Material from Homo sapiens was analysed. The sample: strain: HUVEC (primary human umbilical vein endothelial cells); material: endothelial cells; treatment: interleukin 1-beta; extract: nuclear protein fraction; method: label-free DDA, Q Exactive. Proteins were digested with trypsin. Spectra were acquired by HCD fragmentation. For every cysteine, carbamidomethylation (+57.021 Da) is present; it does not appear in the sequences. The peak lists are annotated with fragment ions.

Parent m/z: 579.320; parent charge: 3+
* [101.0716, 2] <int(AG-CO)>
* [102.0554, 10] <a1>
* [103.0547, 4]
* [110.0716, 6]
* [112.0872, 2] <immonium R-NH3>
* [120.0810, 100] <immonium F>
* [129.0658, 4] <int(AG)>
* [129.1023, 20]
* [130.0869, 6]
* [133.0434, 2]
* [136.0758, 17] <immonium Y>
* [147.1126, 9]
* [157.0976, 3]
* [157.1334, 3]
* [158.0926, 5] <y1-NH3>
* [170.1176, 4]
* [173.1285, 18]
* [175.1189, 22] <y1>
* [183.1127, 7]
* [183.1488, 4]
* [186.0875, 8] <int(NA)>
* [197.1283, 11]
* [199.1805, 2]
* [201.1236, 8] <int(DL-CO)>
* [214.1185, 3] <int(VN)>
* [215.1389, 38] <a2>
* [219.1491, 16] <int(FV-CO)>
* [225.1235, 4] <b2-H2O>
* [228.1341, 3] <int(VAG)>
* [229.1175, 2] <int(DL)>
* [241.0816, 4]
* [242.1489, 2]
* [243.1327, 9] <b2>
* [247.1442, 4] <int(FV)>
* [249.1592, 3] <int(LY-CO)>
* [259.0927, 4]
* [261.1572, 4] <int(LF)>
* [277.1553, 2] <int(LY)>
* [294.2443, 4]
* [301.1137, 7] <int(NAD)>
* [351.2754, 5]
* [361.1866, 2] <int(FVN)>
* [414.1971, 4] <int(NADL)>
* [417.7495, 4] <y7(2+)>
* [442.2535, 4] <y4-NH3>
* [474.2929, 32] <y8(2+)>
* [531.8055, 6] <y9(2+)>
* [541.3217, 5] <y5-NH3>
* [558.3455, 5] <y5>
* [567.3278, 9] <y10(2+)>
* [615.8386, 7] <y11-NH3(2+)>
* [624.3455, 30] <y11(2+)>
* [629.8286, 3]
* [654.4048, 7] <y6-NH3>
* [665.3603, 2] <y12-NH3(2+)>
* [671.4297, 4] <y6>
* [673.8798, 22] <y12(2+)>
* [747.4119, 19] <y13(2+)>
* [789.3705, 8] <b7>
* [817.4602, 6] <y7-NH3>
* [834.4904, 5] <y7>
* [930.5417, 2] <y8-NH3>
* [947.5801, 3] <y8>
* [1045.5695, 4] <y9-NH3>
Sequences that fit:
1. ELFVNADLYIVAGRR [very strong, 99%]
Chemical formula: C79H126N22O22; Theoretical neutral mass: 1734.9417 Da; Cleavages seen: 10 of 14; Protein match: ATP-binding cassette sub-family F member 1 (ABCF1, Q8NE71); Location: 317-331; Precursor neutral mass: 1734.938 Da; Residues the ladder does not order: E1-L2, V11-R14